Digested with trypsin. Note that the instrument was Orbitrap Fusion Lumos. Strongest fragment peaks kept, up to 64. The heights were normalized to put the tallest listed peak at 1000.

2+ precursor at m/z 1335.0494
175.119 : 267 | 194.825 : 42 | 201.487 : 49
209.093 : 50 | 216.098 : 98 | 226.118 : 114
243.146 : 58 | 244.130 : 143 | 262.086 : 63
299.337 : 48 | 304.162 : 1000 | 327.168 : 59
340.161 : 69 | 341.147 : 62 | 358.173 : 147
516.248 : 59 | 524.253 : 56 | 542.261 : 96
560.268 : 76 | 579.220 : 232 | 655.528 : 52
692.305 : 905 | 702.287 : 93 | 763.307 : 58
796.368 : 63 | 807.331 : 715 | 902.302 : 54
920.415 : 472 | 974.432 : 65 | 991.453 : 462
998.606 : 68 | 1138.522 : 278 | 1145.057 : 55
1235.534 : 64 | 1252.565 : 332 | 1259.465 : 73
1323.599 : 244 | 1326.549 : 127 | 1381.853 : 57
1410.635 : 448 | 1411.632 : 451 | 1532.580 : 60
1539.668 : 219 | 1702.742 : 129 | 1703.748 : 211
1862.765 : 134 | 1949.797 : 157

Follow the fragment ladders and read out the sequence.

The uncharged mass of the precursor at m/z 1335.0494 (2+) is 2668.084 Da.

The y-ion series, read from the C-terminus, with a start of 19.018 (water plus a proton):
y1 175.119: +156.101 = R
y2 304.162: +129.043 = E
y4 579.220: +275.058 = a gap that fits C(+57.02) + D (order open)
y5 692.305: +113.085 = L/I
y7 920.415: +228.110 = a gap that fits D + L/I, or E + V, or M + P (order open)
y8 991.453: +71.038 = A
y9 1138.522: +147.069 = F
y10 1252.565: +114.043 = N
y11 1323.599: +71.034 = A
y12 1410.635: +87.036 = S
y13 1539.668: +129.033 = E
y14 1702.742: +163.074 = Y
y16 1949.797: +247.055 = a gap that fits C(+57.02) + S (order open)
From the last y ion to the whole peptide (MH+): 719.29 = an open gap

Beginning at a proton (1.007), read the b ions from the N-terminus:
b2 244.130: +243.123 = a gap that fits D + K, or R + S (order open)
b3 358.173: +114.043 = N
b5 560.268: +202.095 = a gap that fits A + M, or T + T (order open)
b7 807.331: +247.063 = a gap that fits C(+57.02) + S (order open)
b ion 1259.465: +452.134 = an open gap
b ion 1862.765: +603.300 = an open gap

From b 560.268, y 1949.797 and the neutral mass: 160.03 = C(+57.02)
From b 807.331, y 1949.797 and the neutral mass: 87.03 = S
From b 807.331, y 1702.742 and the neutral mass: 160.03 = C(+57.02)
From b 1862.765, y 920.415 and the neutral mass: 113.08 = L/I
From b 1862.765, y 692.305 and the neutral mass: 115.03 = D

Putting the steps together: [243.123]N[202.095]C(cam)SC(cam)YESANFALDL[275.058]ER. This is not a full sequence. Each L may be isoleucine.

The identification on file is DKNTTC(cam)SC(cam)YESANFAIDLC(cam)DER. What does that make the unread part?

243.123 Da is DK, whose residues add up to 243.122.
202.095 Da is TT, whose residues add up to 202.095.
275.058 Da is C(cam)D, whose residues add up to 275.058.
The peptide's calculated mass is 2668.084 Da.

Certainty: 0.99
Explained peaks:
y2	304.16
y5	692.31
b7	807.33
y7	920.42
y8	991.45
y12 iso1	1411.63
y12	1410.64
y10	1252.57
y9	1138.52
y1	175.12
y11	1323.60
y4	579.22
y13	1539.67
y14 iso1	1703.75
y16	1949.80
b3	358.17
b2	244.13
b16	1862.77
y14	1702.74
prec-NH3²⁺	1326.55
b2-H2O	226.12
internal-NT	216.10
b5-H2O	542.26
b6-H2O	702.29
b5	560.27
b10	1259.47
b3-H2O	340.16
y8-NH3	974.43
y10-NH3	1235.53
internal-TC(cam)	262.09
b3-NH3	341.15
internal-KN	243.15